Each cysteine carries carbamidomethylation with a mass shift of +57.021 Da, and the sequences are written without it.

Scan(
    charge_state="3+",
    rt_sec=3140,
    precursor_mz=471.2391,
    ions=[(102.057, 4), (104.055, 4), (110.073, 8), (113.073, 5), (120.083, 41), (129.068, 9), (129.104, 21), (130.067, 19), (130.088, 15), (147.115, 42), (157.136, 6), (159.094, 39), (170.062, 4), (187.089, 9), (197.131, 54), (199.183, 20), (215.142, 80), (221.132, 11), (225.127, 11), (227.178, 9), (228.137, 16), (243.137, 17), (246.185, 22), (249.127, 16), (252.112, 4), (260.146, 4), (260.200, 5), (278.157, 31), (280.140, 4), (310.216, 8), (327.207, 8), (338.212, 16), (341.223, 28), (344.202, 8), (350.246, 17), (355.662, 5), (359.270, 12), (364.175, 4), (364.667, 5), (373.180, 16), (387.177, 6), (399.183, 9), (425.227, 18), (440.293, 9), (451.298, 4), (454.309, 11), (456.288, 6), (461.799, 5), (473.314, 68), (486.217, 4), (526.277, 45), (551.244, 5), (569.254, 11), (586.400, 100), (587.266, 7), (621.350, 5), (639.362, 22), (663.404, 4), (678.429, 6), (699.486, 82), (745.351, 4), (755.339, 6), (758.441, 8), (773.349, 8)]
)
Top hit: FNHSTWLTFMK (0.99)
PTMs: none; Elemental formula: C67H94N16O16S; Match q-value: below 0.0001; Source protein: Type III restriction-modification system methylation subunit (mod, A0A1Z5AXG4); Residues: 219-229; Organism: Carnobacterium maltaromaticum; Stretches of unproven order: F1-H3
Annotation: y4 (526.277) | y1 (147.115) | imm F (120.083) | imm W (159.094) | y2 (278.157) | y5 (639.362) | y1-H2O (129.104) | y3 (425.227) | y1-NH3 (130.088) | b5-H2O (569.254) | b3 (399.183) | imm H (110.073) | b6 (773.349) | b5 (587.266) | b6-H2O (755.339) | b6++ (387.177) | y5-H2O (621.350) | y2-H2O (260.146) | imm M (104.055) | b4 (486.217) | a6 (745.351)

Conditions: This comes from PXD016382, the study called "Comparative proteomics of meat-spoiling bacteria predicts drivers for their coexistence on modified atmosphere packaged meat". Sample details: material: bacterial cells; medium: meat simulation medium; time: exponential growth phase. Enzymatic digestion was performed using trypsin. Data were collected with HCD fragmentation on Q Exactive HF-X.